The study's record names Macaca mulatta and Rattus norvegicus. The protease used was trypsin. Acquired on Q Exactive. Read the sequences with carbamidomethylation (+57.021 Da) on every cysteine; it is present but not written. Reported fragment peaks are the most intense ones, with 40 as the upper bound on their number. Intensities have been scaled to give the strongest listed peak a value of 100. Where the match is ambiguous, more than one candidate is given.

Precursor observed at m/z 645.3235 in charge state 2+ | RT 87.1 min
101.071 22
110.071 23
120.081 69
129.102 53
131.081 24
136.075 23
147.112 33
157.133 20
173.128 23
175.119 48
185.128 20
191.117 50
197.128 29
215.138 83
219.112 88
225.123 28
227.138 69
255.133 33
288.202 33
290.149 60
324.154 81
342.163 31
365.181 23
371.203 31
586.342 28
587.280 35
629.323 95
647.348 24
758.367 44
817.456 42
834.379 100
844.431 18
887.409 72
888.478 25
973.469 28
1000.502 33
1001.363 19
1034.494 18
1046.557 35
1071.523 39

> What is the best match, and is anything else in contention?
1. FAALEQ[+0.9840]PEVER (confidence 99%)

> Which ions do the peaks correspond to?
120.081: immonium F; 175.119: y1; 191.117: a2; 219.112: b2; 290.149: b3; 629.323: y5; 758.367: b7; 887.409: b8; 1000.502: y8; 1071.523: y9

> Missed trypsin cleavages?
There are none.

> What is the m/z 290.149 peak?
m/z 290.149 is identified as b3, representing the first 3 residues (FAA), charge 1+.

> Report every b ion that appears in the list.
b2, b3, b7 and b8.

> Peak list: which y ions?
y1, y5, y8 and y9.